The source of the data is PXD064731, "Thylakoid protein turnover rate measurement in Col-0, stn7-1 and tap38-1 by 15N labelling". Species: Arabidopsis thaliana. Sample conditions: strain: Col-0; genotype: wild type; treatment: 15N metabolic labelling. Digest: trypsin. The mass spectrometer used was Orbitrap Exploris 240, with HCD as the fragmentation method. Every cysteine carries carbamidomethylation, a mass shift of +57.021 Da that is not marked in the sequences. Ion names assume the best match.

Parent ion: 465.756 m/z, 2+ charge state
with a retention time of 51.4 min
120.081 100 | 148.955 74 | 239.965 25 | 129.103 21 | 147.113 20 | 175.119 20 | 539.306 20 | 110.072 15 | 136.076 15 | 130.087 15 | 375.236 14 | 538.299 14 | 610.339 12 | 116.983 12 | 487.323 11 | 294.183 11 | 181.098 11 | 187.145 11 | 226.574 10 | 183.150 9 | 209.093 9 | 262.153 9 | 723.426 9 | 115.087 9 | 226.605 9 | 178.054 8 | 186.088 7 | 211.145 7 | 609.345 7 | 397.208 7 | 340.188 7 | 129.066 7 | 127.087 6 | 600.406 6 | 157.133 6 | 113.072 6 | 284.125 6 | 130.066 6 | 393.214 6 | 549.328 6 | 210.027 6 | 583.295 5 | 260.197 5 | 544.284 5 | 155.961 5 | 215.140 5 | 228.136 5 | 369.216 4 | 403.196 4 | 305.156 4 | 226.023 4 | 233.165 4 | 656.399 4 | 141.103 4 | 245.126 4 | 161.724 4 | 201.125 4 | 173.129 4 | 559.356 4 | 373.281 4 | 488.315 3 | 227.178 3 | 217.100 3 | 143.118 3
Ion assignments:
175.119  y1 +R
262.153  y2 +S
375.236  y3 +I
538.299  y4 +Y
209.093  b2 +(pyro)-QP
393.214  b4 +LA
245.126  y2-NH3
181.098  a2
294.183  a3
136.076  immonium Y
Best match: (pyro)-QPLAYISR [0.99]
Modifications: cyclisation to pyroglutamate on the N-terminus
Molecular formula: C43H67N11O12
Calculated mass: 929.4971 Da
Matched intensity: 16%
Cleavages seen: 5 of 7
Residues the ladder does not order: Q1-P2, L3-A4